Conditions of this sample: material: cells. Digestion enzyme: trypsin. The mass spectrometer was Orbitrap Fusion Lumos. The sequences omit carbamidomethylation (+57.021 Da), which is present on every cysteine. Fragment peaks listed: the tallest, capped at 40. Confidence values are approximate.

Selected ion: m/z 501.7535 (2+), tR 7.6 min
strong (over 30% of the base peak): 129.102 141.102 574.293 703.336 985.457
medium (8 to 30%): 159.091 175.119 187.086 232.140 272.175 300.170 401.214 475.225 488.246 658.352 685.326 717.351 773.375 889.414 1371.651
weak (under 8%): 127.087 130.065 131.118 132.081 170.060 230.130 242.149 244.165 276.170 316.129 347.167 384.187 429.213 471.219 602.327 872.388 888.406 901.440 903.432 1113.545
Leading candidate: LWEVQDGR (99%)
Modified residues: none
Monoisotopic mass: 1001.4930 Da
Precursor mass error: -0.6 ppm
Bonds covered: 7 of 7
Measured neutral mass: 1001.492 Da
Stretches of unproven order: none
Assignments:
703.336,y6+
574.293,y5+
272.175,a2+
232.140,y2+
889.414,y7+
300.170,b2+
475.225,y4+
401.214,a3+
175.119,y1+
685.326,y6-H2O+
159.091,immonium W
872.388,y7-NH3+
347.167,y3+
429.213,b3+
316.129,internal WE